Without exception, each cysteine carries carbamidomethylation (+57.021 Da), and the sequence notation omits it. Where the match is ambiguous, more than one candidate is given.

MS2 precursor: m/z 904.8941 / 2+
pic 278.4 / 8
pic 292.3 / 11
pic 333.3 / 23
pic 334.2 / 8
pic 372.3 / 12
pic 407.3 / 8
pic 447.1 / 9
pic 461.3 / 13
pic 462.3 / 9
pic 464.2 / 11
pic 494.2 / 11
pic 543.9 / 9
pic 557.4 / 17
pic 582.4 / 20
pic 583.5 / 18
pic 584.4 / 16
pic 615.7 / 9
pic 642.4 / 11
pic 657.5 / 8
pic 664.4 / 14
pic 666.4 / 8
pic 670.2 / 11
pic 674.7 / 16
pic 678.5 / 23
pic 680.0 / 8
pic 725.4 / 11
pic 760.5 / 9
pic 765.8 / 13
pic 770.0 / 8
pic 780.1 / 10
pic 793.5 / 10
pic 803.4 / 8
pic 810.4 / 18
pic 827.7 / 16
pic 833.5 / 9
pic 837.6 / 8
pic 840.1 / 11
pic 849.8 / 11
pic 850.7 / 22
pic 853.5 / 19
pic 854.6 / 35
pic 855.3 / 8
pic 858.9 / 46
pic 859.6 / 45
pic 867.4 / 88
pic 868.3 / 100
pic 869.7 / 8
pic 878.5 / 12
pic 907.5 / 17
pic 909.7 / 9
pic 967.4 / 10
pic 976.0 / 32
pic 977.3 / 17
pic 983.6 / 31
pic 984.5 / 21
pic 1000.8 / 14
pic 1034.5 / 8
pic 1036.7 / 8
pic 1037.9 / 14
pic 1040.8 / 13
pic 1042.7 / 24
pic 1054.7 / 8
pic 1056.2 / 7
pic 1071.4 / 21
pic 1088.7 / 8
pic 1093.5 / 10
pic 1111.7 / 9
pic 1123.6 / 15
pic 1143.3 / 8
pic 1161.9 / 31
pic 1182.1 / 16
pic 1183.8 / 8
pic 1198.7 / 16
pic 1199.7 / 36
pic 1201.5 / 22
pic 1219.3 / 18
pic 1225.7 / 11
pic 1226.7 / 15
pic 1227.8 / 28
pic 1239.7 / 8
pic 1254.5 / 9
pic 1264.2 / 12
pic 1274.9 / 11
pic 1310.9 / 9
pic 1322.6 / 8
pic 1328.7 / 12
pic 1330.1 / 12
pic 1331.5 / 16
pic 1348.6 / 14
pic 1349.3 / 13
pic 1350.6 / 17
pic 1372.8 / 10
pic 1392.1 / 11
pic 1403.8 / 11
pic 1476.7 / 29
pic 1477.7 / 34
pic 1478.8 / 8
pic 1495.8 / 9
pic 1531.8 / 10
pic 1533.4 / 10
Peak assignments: {"333.3": "y3 +KEG", "461.3": "y4 +Q", "1111.7": "y8", "1531.8": "y12", "278.4": "b2 +NY", "407.3": "b3 +E", "464.2": "b4 +G", "854.6": "b7 +AYR", "983.6": "b8 +E", "1201.5": "b9 +W[Dioxidation]", "1348.6": "b10 +F", "1476.7": "b11 +Q", "867.4": "b13++ +KE", "1328.7": "y10-NH3", "984.5": "b8 M+1"}
Candidate sequences:
  NYEGAYREW[Dioxidation]FQKEG: 90%
Mods: dioxidation on W9; Formula: C81H109N21O27; Calculated monoisotopic mass: 1807.7802 Da; Mass error: -3.6 ppm; Explained intensity: 21%; Bond coverage: 10 of 13; Order taken from the database: N1-Y2, A5-Y6, K12-E13

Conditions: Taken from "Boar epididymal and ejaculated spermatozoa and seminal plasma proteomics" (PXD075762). Organism: Sus scrofa domesticus. SDS protein extraction, SDS-PAGE (4-20%) cut into 20 bands, in-gel digestion, C18 zip-tip cleanup; nanoLC (PepMap C18 50 cm, 90 min gradient) on LTQ Orbitrap Velos, positive DDA top-20 CID. Sample conditions: strain: Pietrain; material: ejaculated spermatozoa; health: mature fertile; fraction: gel band 19; extract: SDS extraction, SDS-PAGE in-gel tryptic digest. The peptides come from proteins digested with trypsin. Acquired on LTQ Orbitrap Velos with CID. The fragment scans are low resolution (about ±0.5 m/z).